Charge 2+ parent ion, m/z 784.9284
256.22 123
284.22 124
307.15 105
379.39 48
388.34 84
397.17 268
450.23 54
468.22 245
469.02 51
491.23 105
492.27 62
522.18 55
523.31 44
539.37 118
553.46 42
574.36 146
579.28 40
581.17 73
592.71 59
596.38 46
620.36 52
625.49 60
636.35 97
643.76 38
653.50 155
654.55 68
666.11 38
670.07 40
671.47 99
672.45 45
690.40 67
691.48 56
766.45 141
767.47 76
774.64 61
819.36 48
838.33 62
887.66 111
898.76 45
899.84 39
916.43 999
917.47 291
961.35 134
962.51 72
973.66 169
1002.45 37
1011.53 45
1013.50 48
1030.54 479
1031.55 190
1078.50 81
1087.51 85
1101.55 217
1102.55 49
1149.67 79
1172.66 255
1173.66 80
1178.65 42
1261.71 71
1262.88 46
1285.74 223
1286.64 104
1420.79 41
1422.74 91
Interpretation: [+57.0215]-LILAANPEAQALC[+57.0215]K
Estimated confidence: uncertain, 60%
Assigned peaks:
256.22 123 a2
284.22 124 b2
307.15 105 y2
379.39 48 b3-H2O
388.34 84 unassigned
397.17 268 b3
450.23 54 unassigned
468.22 245 b4
469.02 51 unassigned
491.23 105 y4
492.27 62 unassigned
522.18 55 unassigned
523.31 44 unassigned
539.37 118 b5
553.46 42 unassigned
574.36 146 unassigned
579.28 40 unassigned
581.17 73 unassigned
592.71 59 unassigned
596.38 46 unassigned
620.36 52 unassigned
625.49 60 a6
636.35 97 b6-NH3
643.76 38 unassigned
653.50 155 b6
654.55 68 b6 M+1
666.11 38 unassigned
670.07 40 unassigned
671.47 99 unassigned
672.45 45 unassigned
690.40 67 y6
691.48 56 unassigned
766.45 141 unassigned
767.47 76 unassigned
774.64 61 unassigned
819.36 48 y7
838.33 62 unassigned
887.66 111 unassigned
898.76 45 unassigned
899.84 39 unassigned
916.43 999 y8
917.47 291 y8 M+1
961.35 134 unassigned
962.51 72 unassigned
973.66 169 unassigned
1002.45 37 unassigned
1011.53 45 unassigned
1013.50 48 y9-NH3
1030.54 479 y9
1031.55 190 y9 M+1
1078.50 81 b10
1087.51 85 unassigned
1101.55 217 y10
1102.55 49 y10 M+1
1149.67 79 b11
1172.66 255 y11
1173.66 80 y11 M+1
1178.65 42 unassigned
1261.71 71 unassigned
1262.88 46 unassigned
1285.74 223 y12
1286.64 104 y12 M+1
1420.79 41 unassigned
1422.74 91 b13

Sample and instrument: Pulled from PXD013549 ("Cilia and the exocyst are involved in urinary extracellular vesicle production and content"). The sample material stems from Canis lupus familiaris. The sample: strain: MDCK; material: extracellular vesicles from conditioned medium; medium: MEM with 5% exosome-depleted FBS; extract: ultracentrifugation pellet, tryptic digest. The proteins had been digested by trypsin. Mass spectrometer used: LTQ Orbitrap Elite. Expect fragment mass errors of up to 0.5 m/z.